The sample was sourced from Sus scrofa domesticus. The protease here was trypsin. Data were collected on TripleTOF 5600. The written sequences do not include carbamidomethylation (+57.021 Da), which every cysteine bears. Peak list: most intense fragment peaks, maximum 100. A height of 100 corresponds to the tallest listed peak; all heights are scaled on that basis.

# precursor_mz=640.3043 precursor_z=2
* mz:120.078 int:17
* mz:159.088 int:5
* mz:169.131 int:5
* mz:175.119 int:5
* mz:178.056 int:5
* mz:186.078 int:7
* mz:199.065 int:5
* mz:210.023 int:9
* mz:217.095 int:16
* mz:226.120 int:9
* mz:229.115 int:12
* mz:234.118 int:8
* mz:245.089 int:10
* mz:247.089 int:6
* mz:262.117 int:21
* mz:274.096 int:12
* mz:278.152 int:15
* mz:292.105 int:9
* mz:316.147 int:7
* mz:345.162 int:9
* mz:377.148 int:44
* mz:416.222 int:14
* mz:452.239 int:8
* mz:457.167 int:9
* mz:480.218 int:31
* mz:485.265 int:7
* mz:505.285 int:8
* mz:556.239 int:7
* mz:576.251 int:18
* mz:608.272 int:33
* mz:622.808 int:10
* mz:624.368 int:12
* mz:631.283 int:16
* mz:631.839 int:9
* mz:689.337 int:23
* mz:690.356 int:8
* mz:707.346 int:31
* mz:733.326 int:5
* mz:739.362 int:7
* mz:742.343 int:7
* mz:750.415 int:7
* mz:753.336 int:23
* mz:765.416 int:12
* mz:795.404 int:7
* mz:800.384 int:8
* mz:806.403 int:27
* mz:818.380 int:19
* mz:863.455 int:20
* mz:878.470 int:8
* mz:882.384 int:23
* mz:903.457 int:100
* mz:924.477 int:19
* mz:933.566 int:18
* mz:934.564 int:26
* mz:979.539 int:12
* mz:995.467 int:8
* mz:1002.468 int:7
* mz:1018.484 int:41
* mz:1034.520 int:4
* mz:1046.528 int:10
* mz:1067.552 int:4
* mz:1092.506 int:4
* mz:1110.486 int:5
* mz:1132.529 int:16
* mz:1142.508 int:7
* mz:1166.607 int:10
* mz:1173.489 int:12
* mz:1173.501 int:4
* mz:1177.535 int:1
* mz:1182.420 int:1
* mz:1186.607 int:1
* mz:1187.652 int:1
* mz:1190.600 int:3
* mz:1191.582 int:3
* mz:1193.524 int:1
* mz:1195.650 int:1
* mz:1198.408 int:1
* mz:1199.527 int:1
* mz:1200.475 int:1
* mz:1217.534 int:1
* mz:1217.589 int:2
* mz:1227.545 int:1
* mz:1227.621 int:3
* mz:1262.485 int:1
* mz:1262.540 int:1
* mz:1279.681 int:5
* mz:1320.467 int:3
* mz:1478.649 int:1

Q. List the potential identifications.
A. FNDPVVQSDMK, 0.99

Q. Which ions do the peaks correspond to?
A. 120.078 imm. F; 245.089 b2-NH3; 262.117 b2; 278.152 y2; 345.162 y6-H2O²⁺; 377.148 b3; 452.239 y8²⁺; 457.167 b4-NH3; 480.218 y4; 556.239 b5-NH3; 608.272 y5; 689.337 y6-H2O; 707.346 y6; 800.384 b7; 806.403 y7; 903.457 y8; 1002.468 b9; 1018.484 y9; 1132.529 y10

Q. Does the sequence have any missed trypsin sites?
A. None present.

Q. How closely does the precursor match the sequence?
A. Using the theoretical m/z of 640.3030, one obtains an error of +2.0 ppm.

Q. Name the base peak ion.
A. m/z 903.457 is due to y8, that is, the last 8 residues (PVVQSDMK), charge 1+.